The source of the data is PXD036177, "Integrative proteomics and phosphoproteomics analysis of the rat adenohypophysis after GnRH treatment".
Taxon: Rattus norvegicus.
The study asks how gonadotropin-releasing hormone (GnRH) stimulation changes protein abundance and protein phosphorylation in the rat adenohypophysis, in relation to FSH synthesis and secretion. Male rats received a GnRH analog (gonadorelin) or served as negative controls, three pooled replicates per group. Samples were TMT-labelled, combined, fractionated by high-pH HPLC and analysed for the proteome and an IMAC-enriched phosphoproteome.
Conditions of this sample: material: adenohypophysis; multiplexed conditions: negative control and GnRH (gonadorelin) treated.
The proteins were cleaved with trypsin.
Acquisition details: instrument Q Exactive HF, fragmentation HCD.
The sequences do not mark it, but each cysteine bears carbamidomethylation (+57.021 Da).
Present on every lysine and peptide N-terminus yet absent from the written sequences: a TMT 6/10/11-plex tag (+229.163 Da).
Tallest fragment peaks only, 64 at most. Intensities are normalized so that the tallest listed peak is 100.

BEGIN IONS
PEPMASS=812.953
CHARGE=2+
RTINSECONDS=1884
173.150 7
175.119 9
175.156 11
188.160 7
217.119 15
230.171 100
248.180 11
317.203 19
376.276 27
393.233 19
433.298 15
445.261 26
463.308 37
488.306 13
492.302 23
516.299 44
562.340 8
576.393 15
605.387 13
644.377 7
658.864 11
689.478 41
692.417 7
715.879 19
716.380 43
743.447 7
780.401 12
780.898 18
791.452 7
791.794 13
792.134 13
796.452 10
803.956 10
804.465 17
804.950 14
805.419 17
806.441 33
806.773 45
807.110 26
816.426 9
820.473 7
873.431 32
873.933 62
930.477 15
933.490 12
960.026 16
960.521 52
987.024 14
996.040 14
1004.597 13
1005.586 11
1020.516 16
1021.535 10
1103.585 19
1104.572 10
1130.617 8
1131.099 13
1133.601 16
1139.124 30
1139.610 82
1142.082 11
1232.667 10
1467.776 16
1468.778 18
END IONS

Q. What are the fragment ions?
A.
376.276 → y1
433.298 → y2
562.340 → y3
805.419 → y6
933.490 → y8
1020.516 → y9
1133.601 → y10
1232.667 → y11
393.233 → b1
492.302 → b2
605.387 → b3
692.417 → b4
820.473 → b6
230.171 → cleaved tag

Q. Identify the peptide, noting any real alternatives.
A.
1. YVLSGAGGEEGK (99%)

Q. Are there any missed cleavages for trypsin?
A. None were missed.

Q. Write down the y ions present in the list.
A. y1, y2, y3, y6, y8, y9, y10 and y11.